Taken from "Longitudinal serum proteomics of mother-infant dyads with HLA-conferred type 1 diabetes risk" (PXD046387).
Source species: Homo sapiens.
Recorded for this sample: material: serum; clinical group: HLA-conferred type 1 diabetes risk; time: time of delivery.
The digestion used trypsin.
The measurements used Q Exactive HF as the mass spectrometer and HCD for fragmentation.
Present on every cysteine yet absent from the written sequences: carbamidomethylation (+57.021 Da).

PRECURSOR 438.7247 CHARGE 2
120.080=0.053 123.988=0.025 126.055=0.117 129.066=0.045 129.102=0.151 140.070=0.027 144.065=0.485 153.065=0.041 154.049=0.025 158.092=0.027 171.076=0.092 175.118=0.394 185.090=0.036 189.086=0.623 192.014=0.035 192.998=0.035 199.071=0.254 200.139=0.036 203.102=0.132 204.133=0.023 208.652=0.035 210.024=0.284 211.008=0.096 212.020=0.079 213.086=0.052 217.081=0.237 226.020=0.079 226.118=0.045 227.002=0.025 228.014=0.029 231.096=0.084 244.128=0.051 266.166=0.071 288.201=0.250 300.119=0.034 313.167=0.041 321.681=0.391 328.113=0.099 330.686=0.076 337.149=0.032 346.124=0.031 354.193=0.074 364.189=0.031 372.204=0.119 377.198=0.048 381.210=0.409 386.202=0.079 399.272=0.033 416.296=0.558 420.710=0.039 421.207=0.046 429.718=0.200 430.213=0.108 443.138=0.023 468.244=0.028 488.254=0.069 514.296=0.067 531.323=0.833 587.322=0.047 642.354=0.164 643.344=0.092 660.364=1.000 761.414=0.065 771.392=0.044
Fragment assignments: 158.09 y1-NH3, 175.12 y1, 189.09 a2, 199.07 b2-H2O, 203.10 internal TE-CO, 213.09 internal TE-H2O, 217.08 b2, 231.10 internal TE, 244.13 internal DK, 266.17 y4^2+, 288.20 y2, 321.68 y5-H2O^2+, 328.11 b3-H2O, 330.69 y5^2+, 346.12 b3, 372.20 y6-H2O^2+, 381.21 y6^2+, 399.27 y3-NH3, 416.30 y3, 429.72 precursor-H2O^2+, 430.21 precursor-NH3^2+, 443.14 b4-H2O, 514.30 y4-NH3, 531.32 y4, 642.35 y5-H2O, 643.34 y5-NH3, 660.36 y5, 761.41 y6
Match: DTEDKLR
Assignment confidence: very high, 99%
Alternative assignments: -
Mods: none | Theoretical neutral mass: 875.4349 Da | Error: -0.0 ppm | Intensity explained: 72% | Bond coverage: 6 of 6 | Precursor neutral mass: 875.435 Da | Stretches of unproven order: none